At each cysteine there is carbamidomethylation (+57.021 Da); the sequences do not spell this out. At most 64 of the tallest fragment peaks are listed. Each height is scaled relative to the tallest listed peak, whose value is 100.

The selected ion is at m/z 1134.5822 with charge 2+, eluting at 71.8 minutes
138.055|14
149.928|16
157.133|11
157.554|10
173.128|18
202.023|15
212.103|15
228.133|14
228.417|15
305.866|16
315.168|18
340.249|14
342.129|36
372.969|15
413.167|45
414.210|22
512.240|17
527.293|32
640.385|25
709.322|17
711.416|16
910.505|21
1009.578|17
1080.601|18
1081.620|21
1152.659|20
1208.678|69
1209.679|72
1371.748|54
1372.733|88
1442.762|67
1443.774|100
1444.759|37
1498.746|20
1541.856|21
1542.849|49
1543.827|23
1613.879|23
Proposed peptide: SINPDEAVAYGAAVQAAILSGDK(+8)
Certainty: 99%
Alternative assignments: none in contention
Modified residues: a heavy SILAC label on K23 | Formula: C92[13C]6H158N24[15N]2O35 | Bonds covered: 12 of 22 | From protein: Heat shock cognate 71 kDa protein (HSPA8, P11142) | Location: 362-384 | Species: Homo sapiens
Fragment annotation: [(414.210, "y4"), (527.293, "y5"), (640.385, "y6"), (711.416, "y7"), (910.505, "y9"), (1009.578, "y10"), (1080.601, "y11"), (1208.678, "y13"), (1371.748, "y14"), (1442.762, "y15"), (1541.856, "y16"), (315.168, "b3"), (709.322, "b7-H2O"), (173.128, "a2"), (342.129, "int PDE"), (413.167, "int PDEA"), (512.240, "int PDEAV"), (1209.679, "y13 13C"), (1443.774, "y15 13C")]

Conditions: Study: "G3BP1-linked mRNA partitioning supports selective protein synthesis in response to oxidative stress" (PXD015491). The sample under study is from Homo sapiens. The study asks how the stress granule nucleator G3BP1 partitions mRNAs and proteins under arsenite-induced oxidative stress in prostate cancer PC-3 cells. For proteomics, APEX proximity labelling compared heavy SILAC cells expressing APEX-G3BP1 with light SILAC cells expressing empty APEX vector, with or without arsenite. Biotinylated proteins were pulled down with streptavidin and the light and heavy samples were mixed per run. Conditions of this sample: strain: PC-3; material: cells; extract: streptavidin pull-down of APEX-biotinylated proteins; silac mix: light empty-vector APEX control and heavy APEX-G3BP1. The proteins had been digested by trypsin. MS/MS on Orbitrap Fusion Lumos, fragmentation by HCD.